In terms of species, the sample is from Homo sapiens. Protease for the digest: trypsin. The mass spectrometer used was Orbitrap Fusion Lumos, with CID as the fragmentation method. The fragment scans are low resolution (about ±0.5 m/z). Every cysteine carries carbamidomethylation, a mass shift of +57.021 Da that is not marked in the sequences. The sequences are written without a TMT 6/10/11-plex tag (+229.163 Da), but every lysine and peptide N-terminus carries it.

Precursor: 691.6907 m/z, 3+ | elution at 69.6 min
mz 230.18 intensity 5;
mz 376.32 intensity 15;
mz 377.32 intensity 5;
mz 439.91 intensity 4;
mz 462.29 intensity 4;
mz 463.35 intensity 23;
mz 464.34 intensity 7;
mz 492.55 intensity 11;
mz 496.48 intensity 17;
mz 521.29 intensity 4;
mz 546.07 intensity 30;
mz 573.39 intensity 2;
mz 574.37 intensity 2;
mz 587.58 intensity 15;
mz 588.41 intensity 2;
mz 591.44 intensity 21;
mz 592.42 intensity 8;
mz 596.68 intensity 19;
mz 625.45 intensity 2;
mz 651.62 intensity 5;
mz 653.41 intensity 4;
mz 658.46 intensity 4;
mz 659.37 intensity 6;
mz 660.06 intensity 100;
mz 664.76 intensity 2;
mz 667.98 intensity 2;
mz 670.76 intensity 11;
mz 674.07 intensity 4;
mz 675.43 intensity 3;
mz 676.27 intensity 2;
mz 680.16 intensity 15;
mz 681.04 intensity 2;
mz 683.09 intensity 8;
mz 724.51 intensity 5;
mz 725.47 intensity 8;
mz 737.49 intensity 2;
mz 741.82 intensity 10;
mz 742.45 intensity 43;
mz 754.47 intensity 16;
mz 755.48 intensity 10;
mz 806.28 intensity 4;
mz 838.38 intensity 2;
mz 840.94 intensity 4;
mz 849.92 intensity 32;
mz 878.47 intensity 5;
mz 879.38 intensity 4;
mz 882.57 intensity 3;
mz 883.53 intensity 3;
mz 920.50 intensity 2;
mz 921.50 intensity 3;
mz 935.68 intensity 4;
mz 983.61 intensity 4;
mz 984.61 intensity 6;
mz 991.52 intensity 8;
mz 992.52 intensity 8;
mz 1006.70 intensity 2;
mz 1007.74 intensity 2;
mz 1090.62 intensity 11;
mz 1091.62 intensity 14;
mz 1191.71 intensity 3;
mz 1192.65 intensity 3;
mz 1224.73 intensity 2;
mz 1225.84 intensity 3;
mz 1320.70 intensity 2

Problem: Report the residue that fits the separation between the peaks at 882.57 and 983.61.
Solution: The observed gap, 101.04, agrees with the residue mass of threonine (T), 101.05.

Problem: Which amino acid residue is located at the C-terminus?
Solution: Lysine, written K.

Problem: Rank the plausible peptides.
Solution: M(ox)EGEDALVTQYQSK
Posterior probability: 99%

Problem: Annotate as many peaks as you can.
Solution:
376.32: y1
463.35: y2
464.34: y2 isotope
492.55: y6²⁺
496.48: b7²⁺
546.07: b8²⁺
573.39: y3-H2O
574.37: y3-NH3
587.58: b9-H2O²⁺
591.44: y3
592.42: y3 isotope
596.68: b9²⁺
660.06: b10²⁺
737.49: y4-NH3
741.82: b11²⁺
754.47: y4
878.47: b6
882.57: y5
983.61: y6
991.52: b7
1090.62: b8
1191.71: b9

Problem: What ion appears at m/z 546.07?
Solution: What appears at m/z 546.07 is b8²⁺, namely the first 8 residues (MEGEDALV), charge 2+.